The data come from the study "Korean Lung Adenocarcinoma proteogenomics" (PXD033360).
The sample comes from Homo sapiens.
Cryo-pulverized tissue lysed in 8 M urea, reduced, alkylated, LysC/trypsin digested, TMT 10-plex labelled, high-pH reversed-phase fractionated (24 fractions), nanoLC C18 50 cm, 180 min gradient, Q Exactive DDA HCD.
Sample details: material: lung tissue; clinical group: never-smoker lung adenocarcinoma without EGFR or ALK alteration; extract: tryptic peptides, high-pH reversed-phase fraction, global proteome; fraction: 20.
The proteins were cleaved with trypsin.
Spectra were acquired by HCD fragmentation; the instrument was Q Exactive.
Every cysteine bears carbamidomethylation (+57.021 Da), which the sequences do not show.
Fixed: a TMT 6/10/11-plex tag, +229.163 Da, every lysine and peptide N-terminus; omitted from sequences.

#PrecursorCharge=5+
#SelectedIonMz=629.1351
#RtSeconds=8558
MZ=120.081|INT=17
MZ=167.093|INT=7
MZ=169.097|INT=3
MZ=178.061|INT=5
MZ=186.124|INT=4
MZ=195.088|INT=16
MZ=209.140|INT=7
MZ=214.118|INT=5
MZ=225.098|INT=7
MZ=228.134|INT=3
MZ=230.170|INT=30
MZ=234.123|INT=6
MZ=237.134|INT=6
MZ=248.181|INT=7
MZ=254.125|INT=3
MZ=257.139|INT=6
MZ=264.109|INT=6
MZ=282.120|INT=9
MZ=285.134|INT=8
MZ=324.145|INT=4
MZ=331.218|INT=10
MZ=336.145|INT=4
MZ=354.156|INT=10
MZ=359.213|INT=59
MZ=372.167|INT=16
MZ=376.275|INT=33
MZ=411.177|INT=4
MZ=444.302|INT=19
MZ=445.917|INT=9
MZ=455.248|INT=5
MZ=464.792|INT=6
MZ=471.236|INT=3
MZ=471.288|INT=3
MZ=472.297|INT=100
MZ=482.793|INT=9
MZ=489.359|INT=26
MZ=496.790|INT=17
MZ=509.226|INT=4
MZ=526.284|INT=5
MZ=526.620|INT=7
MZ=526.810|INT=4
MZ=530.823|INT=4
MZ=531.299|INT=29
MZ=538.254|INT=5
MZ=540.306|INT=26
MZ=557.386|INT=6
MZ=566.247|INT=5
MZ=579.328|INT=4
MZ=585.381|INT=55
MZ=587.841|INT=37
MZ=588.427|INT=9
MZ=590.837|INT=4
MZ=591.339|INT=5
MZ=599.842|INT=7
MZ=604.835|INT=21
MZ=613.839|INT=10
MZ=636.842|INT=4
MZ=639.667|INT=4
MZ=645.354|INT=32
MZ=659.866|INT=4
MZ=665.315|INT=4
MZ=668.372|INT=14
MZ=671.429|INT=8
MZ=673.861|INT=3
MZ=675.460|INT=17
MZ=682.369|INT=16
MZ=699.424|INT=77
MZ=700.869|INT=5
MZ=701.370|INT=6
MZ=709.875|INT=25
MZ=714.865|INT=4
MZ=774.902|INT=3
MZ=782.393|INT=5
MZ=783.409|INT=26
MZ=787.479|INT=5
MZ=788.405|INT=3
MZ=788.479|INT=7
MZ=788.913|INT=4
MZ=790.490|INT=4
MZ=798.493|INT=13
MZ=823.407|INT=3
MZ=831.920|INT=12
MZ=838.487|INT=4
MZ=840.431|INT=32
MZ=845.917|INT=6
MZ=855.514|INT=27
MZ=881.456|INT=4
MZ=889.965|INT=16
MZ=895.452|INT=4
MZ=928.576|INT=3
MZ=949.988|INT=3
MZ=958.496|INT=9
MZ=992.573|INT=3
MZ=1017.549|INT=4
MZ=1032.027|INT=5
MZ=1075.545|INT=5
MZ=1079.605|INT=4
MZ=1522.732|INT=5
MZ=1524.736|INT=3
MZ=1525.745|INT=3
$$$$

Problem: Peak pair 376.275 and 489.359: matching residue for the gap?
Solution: The match is leucine or isoleucine (L/I): gap 113.084, residue mass 113.084.

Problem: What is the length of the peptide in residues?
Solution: The peptide is 23 residues long.

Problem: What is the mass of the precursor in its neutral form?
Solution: 3140.639 Da [(m/z − 1.00728) × 5].

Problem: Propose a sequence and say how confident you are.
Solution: EIINVGHSFHVNFEDNDNRSVLK
Reliability: confident, 99%

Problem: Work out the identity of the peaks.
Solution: 120.081 imm(F) | 167.093 int. GH-CO | 186.124 int. NV-CO | 195.088 int. GH | 209.140 int. HV-CO | 214.118 int. NV | 225.098 int. HS | 228.134 int. IN | 230.170 whole tag | 237.134 int. HV | 257.139 int. FH-CO | 264.109 int. GHS-H2O | 282.120 int. GHS | 285.134 int. FH | 331.218 a1 | 354.156 int. HSF-H2O | 359.213 b1 | 372.167 int. HSF | 376.275 y1 | 444.302 a2 | 455.248 b10^3 | 464.792 y6-NH3^2 | 471.236 int. SFHV | 472.297 b2 | 489.359 y2 | 496.790 b7^2 | 509.226 int. HSFH | 526.284 b12^3 | 526.620 b12^3 iso1 | 530.823 y7^2 | 531.299 b8-H2O^2 | 540.306 b8^2 | 557.386 a3 | 579.328 y8-NH3^2 | 585.381 b3 | 587.841 y8^2 | 588.427 y3 | 604.835 b9-H2O^2 | 613.839 b9^2 | 636.842 y9-NH3^2 | 645.354 y9^2 | 671.429 a4 | 673.861 b10-NH3^2 | 675.460 y4 | 682.369 b10^2 | 699.424 b4 | 700.869 y10-H2O^2 | 701.370 y10-H2O^2 iso1 | 709.875 y10^2 | 774.902 y11-NH3^2 | 783.409 y11^2 | 798.493 b5 | 831.920 y12-NH3^2 | 838.487 b6-NH3 | 840.431 y12^2 | 855.514 b6 | 881.456 y13-NH3^2 | 889.965 y13^2 | 928.576 y6-NH3 | 949.988 y14-NH3^2 | 958.496 y14^2 | 992.573 b7 | 1032.027 y15^2 | 1075.545 y16^2 | 1079.605 b8